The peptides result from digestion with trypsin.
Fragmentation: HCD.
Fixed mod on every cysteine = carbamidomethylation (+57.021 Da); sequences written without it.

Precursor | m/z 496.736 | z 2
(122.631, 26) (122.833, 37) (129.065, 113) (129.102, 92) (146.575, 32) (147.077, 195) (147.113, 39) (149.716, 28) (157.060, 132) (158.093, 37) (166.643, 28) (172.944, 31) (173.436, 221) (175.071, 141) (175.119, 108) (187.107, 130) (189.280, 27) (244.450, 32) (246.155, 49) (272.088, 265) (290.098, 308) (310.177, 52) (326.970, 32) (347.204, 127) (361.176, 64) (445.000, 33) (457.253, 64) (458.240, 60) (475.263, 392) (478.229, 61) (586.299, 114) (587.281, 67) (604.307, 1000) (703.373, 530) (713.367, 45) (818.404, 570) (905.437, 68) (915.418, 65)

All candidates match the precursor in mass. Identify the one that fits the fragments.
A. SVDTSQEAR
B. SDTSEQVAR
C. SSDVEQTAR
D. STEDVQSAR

SSDVEQTAR, listed as C. Matched ions (b and y): 4 for A, 3 for B, 10 for C and 3 for D.

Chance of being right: 99%
Assignments: 175.12 -> y1; 246.16 -> y2; 347.20 -> y3; 475.26 -> y4; 604.31 -> y5; 703.37 -> y6; 818.40 -> y7; 905.44 -> y8; 175.07 -> b2; 290.10 -> b3; 158.09 -> y1-NH3; 457.25 -> y4-H2O; 458.24 -> y4-NH3; 586.30 -> y5-H2O; 587.28 -> y5-NH3; 157.06 -> b2-H2O; 272.09 -> b3-H2O; 147.08 -> a2